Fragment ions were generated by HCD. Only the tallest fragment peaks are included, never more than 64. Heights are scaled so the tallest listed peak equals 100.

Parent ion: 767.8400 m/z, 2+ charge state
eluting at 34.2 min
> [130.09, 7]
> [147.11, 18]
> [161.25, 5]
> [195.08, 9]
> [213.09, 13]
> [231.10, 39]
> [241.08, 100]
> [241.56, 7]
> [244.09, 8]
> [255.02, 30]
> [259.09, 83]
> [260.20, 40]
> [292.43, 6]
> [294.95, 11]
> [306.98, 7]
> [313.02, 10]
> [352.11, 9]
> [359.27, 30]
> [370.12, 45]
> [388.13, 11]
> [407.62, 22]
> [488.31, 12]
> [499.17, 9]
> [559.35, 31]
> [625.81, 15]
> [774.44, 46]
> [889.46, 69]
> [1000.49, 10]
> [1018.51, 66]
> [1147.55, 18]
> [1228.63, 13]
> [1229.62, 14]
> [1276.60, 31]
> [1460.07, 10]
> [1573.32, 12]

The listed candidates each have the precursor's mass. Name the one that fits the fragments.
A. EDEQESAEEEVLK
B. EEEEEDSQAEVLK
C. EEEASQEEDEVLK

Chosen: B (EEEEEDSQAEVLK). Compare the matched b and y ions: 4 for A, 12 for B and 8 for C.

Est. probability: 99%
Assigned peaks: 130.09 [y(1)-NH3+] | 147.11 [y(1)+] | 231.10 [a(2)+] | 241.08 [b(2)-H2O+] | 259.09 [b(2)+] | 260.20 [y(2)+] | 359.27 [y(3)+] | 370.12 [b(3)-H2O+] | 388.13 [b(3)+] | 488.31 [y(4)+] | 499.17 [b(4)-H2O+] | 559.35 [y(5)+] | 774.44 [y(7)+] | 889.46 [y(8)+] | 1000.49 [y(9)-H2O+] | 1018.51 [y(9)+] | 1147.55 [y(10)+] | 1276.60 [y(11)+]